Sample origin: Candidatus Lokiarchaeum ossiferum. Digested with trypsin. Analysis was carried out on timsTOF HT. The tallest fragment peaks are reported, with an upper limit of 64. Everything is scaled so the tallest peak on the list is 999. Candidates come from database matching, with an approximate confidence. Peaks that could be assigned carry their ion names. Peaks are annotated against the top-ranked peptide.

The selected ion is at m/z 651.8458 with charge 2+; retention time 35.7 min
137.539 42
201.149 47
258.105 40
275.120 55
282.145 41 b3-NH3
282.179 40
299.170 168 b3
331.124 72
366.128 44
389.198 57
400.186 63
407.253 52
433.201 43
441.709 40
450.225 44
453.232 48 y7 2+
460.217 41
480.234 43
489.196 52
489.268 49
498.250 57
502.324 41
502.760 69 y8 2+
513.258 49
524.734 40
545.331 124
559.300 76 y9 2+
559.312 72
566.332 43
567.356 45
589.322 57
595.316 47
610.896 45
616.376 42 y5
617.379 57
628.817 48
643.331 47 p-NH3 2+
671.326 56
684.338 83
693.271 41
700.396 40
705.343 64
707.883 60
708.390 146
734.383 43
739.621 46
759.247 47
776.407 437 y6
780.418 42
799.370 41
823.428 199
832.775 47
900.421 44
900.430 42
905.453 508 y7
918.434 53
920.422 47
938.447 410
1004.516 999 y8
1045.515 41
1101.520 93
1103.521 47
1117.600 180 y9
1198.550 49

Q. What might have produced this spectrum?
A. NAIVEC(+57.02)NTIIR 99%

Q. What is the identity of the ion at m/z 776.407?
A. At m/z 776.407 the ion is y6, which denotes the last 6 residues (CNTIIR), charge 1+.

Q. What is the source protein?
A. 2,3,4,5-tetrahydropyridine-2,6-dicarboxylate N-acetyltransferase (NEF87_003613, A0ABY6HVG8), residues 85 to 95.